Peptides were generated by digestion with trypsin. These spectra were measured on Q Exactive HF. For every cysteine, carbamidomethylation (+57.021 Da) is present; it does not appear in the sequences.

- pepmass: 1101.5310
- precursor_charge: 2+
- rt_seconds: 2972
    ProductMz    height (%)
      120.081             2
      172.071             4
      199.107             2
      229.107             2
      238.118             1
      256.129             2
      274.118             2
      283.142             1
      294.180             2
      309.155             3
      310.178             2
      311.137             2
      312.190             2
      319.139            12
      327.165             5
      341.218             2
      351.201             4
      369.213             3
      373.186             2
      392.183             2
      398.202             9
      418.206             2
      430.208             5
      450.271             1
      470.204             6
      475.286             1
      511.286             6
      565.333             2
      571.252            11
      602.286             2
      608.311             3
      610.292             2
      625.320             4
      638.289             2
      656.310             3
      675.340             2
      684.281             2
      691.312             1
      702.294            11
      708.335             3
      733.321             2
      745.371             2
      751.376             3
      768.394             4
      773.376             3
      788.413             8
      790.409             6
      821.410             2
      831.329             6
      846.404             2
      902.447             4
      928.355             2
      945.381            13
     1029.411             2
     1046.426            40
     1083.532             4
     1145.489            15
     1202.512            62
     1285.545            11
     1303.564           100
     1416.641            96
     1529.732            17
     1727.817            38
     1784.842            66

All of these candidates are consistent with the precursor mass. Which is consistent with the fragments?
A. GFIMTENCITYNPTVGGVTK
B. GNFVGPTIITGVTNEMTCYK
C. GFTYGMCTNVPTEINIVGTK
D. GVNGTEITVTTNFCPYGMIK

B; GNFVGPTIITGVTNEMTCYK.

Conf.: 0.99
Fragment assignments:
310.178 y2 +YK
470.204 y3 +C
571.252 y4 +T
702.294 y5 +M
831.329 y6 +E
945.381 y7 +N
1046.426 y8 +T
1145.489 y9 +V
1202.512 y10 +G
1303.564 y11 +T
1416.641 y12 +I
1529.732 y13 +I
1727.817 y15 +PT
1784.842 y16 +G
172.071 b2 +GN
319.139 b3 +F
418.206 b4 +V
684.281 y5-H2O
928.355 y7-NH3
1029.411 y8-NH3
1285.545 y11-H2O
656.310 b7-NH3
768.394 b8-H2O
199.107 internal PT
238.118 internal GPT-H2O
256.129 internal GPT
294.180 internal PTI-H2O
312.190 internal PTI
369.213 internal GPTI
120.081 F immonium